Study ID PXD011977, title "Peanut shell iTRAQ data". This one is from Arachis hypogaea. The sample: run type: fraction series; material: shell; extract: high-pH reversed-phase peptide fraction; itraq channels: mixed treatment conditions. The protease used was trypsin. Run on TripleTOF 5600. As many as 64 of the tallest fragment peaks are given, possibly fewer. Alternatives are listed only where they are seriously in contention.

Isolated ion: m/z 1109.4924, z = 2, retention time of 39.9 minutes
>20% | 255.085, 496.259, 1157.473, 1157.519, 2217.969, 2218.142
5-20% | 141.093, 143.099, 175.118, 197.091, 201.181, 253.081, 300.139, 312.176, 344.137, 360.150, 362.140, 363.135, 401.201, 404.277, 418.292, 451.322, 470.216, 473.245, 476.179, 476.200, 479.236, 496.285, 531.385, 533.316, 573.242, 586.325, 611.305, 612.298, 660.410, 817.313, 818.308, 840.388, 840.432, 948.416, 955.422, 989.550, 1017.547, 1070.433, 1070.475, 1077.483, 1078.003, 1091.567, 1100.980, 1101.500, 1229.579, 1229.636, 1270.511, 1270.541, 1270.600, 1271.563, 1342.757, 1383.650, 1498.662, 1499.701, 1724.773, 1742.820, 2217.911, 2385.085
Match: [Acetyl]-ATM[Oxidation]NPFDLLSDDTQDPSHR, near certain, 99%
Chemical formula: C92H140N26O36S | Calculated mass: 2216.9644 Da | Explained intensity: 50% | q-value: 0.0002 | Observed mass: 2216.970 Da | Stretches of unproven order: A1-M3, T13-D15, P16-S17
Annotated peaks: 175.118 y1; 197.091 b2-H2O; 312.176 y2; 362.140 b3; 476.179 b4; 479.236 y4-NH3; 496.259 y4; 573.242 b5; 586.325 int(PFDLL); 817.313 b7-H2O; 818.308 b7-NH3; 840.388 y7; 948.416 b8; 955.422 y8; 1070.433 y9; 1077.483 prec-CH4SO 2+; 1100.980 prec-NH3 2+; 1157.473 y10; 1270.541 y11; 1383.650 y12; 1498.662 y13; 1724.773 y15-H2O; 1742.820 y15; 2217.969 prec